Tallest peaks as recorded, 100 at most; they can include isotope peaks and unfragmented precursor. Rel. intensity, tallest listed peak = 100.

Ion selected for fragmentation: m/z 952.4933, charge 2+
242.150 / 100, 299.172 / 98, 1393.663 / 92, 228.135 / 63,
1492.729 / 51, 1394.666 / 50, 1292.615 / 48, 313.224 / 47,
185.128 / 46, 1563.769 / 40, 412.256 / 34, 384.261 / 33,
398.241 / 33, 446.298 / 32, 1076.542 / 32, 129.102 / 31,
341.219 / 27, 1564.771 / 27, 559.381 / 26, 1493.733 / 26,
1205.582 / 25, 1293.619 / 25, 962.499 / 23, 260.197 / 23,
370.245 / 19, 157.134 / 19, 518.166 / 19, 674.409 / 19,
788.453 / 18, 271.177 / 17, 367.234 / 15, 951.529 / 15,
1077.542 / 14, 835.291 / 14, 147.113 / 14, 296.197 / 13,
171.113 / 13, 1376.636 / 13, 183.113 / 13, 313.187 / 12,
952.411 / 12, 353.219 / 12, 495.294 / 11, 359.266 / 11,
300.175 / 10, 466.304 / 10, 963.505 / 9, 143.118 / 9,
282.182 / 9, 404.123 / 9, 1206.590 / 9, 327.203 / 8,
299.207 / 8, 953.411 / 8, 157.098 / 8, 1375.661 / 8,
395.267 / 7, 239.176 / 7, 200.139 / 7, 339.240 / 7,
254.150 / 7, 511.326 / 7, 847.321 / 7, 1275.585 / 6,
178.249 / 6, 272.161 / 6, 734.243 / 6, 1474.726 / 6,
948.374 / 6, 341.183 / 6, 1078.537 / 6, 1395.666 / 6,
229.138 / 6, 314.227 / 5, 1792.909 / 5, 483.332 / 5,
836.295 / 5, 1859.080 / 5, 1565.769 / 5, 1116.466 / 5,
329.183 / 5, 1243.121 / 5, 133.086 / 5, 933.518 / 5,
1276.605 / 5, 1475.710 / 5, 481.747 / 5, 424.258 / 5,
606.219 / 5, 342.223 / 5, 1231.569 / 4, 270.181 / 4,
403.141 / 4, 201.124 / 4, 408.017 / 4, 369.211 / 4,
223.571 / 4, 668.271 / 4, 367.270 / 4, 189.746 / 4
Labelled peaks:
y1-H2O	129.102
internal-VA-CO	143.118
y1	147.113
internal-GV	157.098
a2	157.134
internal-VA	171.113
internal-VT-H2O	183.113
b2	185.128
internal-VT	201.124
internal-AGV	228.135
internal-AGV isotope	229.138
b3	242.150
internal-AVT-H2O	254.150
y2	260.197
internal-VAV	270.181
internal-AVT	272.161
internal-AGVA	299.172
internal-AGVA isotope	300.175
a4	313.224
a4 isotope	314.227
internal-GVAV	327.203
b4	341.219
b4 isotope	342.223
y3	359.266
a5	384.261
internal-NC(+71.04)N	403.141
internal-C(+71.04)ND	404.123
b5	412.256
y4	446.298
a6	483.332
b6	511.326
internal-NC(+71.04)ND	518.166
y5	559.381
y6	674.409
y7	788.453
y8	962.499
y8 isotope	963.505
y9	1076.542
y9 isotope	1077.542
y9 2nd isotope	1078.537
y10	1205.582
y10 isotope	1206.590
y11-NH3	1275.585
y11	1292.615
y11 isotope	1293.619
y12-H2O	1375.661
y12-NH3	1376.636
y12	1393.663
y12 isotope	1394.666
y12 2nd isotope	1395.666
y13-H2O	1474.726
y13-NH3	1475.710
y13	1492.729
y13 isotope	1493.733
y14	1563.769
y14 isotope	1564.771
y14 2nd isotope	1565.769
Best candidate: IAGVAVTSENC(+71.04)NDLSVIK
Posterior probability: 90%
Modifications: propionamide on C11
Calculated monoisotopic mass: 1902.9721 Da
Bond coverage: 16 of 17
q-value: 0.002
Residues the ladder does not order: I1-A2

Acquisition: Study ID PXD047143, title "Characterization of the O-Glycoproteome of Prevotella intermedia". The sample under study is from Prevotella intermedia ATCC 25611 = DSM 20706. Experimental condition: strain: ATCC 25611. The protein sample was treated with trypsin for digestion. Mass spectrometer used: Orbitrap Fusion Lumos.